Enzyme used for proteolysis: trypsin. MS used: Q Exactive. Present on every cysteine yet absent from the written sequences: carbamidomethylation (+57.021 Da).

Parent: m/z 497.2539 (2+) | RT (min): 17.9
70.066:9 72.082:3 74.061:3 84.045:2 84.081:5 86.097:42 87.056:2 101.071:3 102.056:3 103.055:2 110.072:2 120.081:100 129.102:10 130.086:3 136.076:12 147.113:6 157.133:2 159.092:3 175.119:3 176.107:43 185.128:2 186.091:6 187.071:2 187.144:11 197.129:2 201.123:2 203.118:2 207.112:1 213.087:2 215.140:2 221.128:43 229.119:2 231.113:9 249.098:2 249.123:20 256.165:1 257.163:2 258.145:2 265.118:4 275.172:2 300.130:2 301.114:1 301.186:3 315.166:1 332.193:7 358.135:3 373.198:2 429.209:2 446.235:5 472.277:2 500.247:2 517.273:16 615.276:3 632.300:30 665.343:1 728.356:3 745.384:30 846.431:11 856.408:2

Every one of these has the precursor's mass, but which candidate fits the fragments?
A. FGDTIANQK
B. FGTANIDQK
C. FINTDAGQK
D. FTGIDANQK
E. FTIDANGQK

Final answer: E, FTIDANGQK.

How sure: 0.99
Explained peaks: 147.11 = y1; 275.17 = y2; 332.19 = y3; 446.24 = y4; 517.27 = y5; 632.30 = y6; 745.38 = y7; 373.20 = y7(2+); 846.43 = y8; 249.12 = b2; 129.10 = y1-H2O; 130.09 = y1-NH3; 257.16 = y2-H2O; 258.15 = y2-NH3; 315.17 = y3-NH3; 429.21 = y4-NH3; 500.25 = y5-NH3; 615.28 = y6-NH3; 728.36 = y7-NH3; 231.11 = b2-H2O; 221.13 = a2; 187.07 = DA internal; 187.14 = TI-CO internal; 197.13 = TI-H2O internal; 201.12 = ID-CO internal; 215.14 = TI internal; 229.12 = ID internal; 300.13 = NGQ internal; 301.11 = DAN internal; 358.14 = DANG internal; 74.06 = imm T; 84.05 = imm Q-NH3; 84.08 = imm K-NH3; 86.10 = imm L/I; 87.06 = imm N; 101.07 = imm Q; 120.08 = imm F